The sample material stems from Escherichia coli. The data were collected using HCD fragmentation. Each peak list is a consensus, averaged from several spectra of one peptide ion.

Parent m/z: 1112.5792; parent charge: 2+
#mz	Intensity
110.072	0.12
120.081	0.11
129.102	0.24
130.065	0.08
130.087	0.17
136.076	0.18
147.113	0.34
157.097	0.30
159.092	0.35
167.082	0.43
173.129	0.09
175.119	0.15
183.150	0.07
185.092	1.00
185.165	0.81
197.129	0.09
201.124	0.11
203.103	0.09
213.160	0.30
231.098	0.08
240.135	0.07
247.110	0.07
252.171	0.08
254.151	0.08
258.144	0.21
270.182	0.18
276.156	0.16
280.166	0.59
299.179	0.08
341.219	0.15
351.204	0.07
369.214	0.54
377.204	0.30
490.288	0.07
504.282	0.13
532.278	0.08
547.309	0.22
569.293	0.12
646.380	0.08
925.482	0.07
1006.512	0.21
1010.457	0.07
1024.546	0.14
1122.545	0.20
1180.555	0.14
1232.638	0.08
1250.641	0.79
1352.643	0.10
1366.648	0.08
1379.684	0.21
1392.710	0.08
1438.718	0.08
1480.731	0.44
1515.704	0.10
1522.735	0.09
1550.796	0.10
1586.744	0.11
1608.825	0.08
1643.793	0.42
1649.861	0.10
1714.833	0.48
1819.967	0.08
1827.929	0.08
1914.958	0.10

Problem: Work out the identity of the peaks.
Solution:
m/z 147.113: y(1) +K
m/z 276.156: y(2) +E
m/z 377.204: y(3) +T
m/z 490.288: y(4) +L
m/z 547.309: y(5) +G
m/z 646.380: y(6) +V
m/z 1250.641: y(11)
m/z 1379.684: y(12) +E
m/z 1480.731: y(13) +T
m/z 1643.793: y(14) +Y
m/z 1714.833: y(15) +A
m/z 1827.929: y(16) +I
m/z 1914.958: y(17) +S
m/z 1006.512: y(18)^2+ +P
m/z 213.160: b(2) +VI
m/z 1392.710: b(13)
m/z 129.102: y(1)-H2O
m/z 130.087: y(1)-NH3
m/z 258.144: y(2)-H2O
m/z 1232.638: y(11)-H2O
m/z 185.165: a(2)
m/z 157.097: internal-VG
m/z 167.082: internal-PS-H2O
m/z 173.129: internal-SI-CO
m/z 185.092: internal-PS
m/z 201.124: internal-SI
m/z 203.103: internal-TE-CO
m/z 231.098: internal-TE
m/z 270.182: internal-VGL
m/z 369.214: internal-PSIA
m/z 532.278: internal-PSIAY
m/z 136.076: imm Y
m/z 159.092: imm W

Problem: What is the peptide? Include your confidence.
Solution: VIPSIAYTEPEVAWVGLTEK plus a sodium ion in place of a proton (+21.982 Da), site not determined (99%)